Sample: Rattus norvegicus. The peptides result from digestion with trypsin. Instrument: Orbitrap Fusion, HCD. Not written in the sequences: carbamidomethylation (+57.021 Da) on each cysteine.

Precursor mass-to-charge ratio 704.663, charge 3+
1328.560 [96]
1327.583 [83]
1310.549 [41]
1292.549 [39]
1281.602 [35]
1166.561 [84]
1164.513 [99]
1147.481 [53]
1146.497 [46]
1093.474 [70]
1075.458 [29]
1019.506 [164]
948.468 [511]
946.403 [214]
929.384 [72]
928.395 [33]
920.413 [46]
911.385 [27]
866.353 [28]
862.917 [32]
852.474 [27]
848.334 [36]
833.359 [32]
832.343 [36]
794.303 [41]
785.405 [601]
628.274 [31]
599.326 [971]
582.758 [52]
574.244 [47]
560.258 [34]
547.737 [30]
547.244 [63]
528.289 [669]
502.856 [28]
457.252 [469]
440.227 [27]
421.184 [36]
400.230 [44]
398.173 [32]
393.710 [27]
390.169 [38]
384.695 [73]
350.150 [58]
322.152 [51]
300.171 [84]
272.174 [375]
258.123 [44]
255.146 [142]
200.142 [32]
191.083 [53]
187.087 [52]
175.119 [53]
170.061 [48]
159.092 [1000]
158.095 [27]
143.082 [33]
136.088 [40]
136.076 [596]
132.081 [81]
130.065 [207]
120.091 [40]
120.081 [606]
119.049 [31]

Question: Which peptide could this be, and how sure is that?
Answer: WIDGSSWNFAYWAAGQPR
Estimated confidence: 99%

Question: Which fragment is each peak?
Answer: 159.092 (imm W), 599.326 (y6), 528.289 (y5), 120.081 (imm F), 785.405 (y7), 136.076 (imm Y), 948.468 (y8), 457.252 (y4), 272.174 (y2), 946.403 (b8), 1019.506 (y9), 255.146 (y2-NH3), 1164.513 (b10), 300.171 (b2), 1327.583 (b11), 384.695 (y7-NH3^2), 929.384 (b8-NH3), 1093.474 (b9), 350.150 (internal YW), 175.119 (y1), 1147.481 (b10-NH3), 322.152 (internal YW-CO), 1146.497 (b10-H2O), 258.123 (internal WA), 400.230 (y3), 1310.549 (b11-NH3), 421.184 (internal AYW), 143.082 (internal AA), 928.395 (b8-H2O), 628.274 (b6-H2O), 1075.458 (b9-H2O), 440.227 (y4-NH3)

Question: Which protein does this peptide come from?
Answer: Bone marrow proteoglycan (Prg2, Q63189), residues 179 to 196.

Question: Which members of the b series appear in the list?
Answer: b2, b8, b9, b10 and b11.

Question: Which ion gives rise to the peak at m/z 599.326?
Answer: m/z 599.326 = y6; the last 6 residues (AAGQPR), charge 1+.